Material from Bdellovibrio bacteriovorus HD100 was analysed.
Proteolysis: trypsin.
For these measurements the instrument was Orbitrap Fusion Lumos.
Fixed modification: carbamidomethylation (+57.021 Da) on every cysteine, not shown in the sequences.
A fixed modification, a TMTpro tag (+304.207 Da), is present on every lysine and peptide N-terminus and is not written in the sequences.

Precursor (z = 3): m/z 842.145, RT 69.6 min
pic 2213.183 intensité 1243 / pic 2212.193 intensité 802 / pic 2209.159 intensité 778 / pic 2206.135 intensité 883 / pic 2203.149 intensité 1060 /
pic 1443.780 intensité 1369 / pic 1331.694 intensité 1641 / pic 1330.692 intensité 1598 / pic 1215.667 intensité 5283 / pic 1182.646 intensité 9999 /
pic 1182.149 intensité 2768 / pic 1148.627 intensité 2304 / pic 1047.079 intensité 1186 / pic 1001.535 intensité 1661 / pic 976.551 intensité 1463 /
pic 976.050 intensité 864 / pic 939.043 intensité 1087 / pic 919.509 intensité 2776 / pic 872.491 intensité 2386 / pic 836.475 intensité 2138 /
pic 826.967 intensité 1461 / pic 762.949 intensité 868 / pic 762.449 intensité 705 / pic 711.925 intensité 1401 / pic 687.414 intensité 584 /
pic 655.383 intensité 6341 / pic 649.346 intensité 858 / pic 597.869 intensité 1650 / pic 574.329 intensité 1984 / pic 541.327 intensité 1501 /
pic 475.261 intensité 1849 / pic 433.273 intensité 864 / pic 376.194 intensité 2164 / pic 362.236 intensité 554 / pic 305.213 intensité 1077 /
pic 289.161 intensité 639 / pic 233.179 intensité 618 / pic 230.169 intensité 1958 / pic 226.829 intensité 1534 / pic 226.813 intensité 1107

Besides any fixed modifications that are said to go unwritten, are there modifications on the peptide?
No, nothing to report.

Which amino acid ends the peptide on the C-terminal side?
The residue is arginine (R).

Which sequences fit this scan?
#1 GASEKLDLTEANIVVSGGR - confident

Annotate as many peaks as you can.
| m/z | ion |
|---|---|
| 289.161 | y3 |
| 305.213 | cleaved tag |
| 362.236 | b1 |
| 376.194 | y4 |
| 433.273 | b2 |
| 475.261 | y5 |
| 541.327 | b5(2+) |
| 574.329 | y6 |
| 597.869 | b6(2+) |
| 649.346 | b4 |
| 655.383 | b7(2+) |
| 687.414 | y7 |
| 711.925 | b8(2+) |
| 762.449 | b9(2+) |
| 762.949 | b9(2+) iso1 |
| 826.967 | b10(2+) |
| 836.475 | parent-NH3(3+) |
| 872.491 | y9 |
| 919.509 | b12(2+) |
| 976.050 | b13(2+) |
| 976.551 | b13(2+) iso1 |
| 1001.535 | y10 |
| 1215.667 | y12 |
| 1330.692 | y13 |
| 1331.694 | y13 iso1 |
| 1443.780 | y14 |